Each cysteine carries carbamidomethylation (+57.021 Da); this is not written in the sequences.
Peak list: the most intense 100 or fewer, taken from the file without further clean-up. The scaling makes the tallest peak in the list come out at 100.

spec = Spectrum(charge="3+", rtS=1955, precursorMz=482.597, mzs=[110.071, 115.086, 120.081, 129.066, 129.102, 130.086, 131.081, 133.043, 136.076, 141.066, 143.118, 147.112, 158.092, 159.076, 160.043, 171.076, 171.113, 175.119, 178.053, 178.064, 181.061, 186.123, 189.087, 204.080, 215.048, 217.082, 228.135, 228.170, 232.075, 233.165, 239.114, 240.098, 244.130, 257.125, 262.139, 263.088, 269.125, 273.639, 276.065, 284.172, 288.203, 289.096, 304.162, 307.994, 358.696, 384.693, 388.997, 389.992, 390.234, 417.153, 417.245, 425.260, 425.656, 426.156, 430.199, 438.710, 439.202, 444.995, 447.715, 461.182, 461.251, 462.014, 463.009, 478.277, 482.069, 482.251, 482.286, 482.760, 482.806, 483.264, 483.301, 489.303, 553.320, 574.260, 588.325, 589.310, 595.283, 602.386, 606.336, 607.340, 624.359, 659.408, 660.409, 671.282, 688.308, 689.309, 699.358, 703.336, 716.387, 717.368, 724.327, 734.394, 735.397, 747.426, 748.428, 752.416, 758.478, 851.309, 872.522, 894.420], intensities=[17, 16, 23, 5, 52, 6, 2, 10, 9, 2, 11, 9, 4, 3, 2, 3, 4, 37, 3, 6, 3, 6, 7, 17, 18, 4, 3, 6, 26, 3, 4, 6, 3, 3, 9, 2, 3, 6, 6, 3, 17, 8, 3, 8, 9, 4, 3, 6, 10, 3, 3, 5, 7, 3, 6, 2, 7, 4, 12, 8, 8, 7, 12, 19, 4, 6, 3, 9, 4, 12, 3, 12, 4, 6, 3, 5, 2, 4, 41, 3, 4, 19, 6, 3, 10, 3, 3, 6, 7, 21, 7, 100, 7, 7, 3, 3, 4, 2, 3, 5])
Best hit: GKDCINVGIVKDK
Assignment confidence: 90%
Runners-up: n/a
Formula: C61H108N18O20S | Calculated monoisotopic mass: 1444.7708 Da | Explained intensity: 21% | Bond coverage: 10 of 12 | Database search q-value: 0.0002 | Observed mass: 1444.769 Da
Peak identities: 147.112 y1 | 262.139 y2 | 390.234 y3 | 489.303 y4 | 602.386 y5 | 659.408 y6 | 758.478 y7 | 872.522 y8 | 186.123 b2 | 461.182 b4 | 574.260 b5 | 688.308 b6 | 129.102 y1-H2O | 130.086 y1-NH3 | 244.130 y2-H2O | 671.282 b6-NH3 | 133.043 imm(C(cam)) | 660.409 y6+i | 689.309 b6+i

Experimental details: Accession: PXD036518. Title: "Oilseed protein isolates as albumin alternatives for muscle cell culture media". Sample conditions: organism: Brassica napus; material: rapeseed protein isolate; extract: alkaline extraction, acid precipitation, soluble at pH 7.2, ultrafiltration 3 kDa. Enzymatic digestion was performed using trypsin. Peptides were fragmented with HCD and the spectra were recorded on Orbitrap Exploris 480.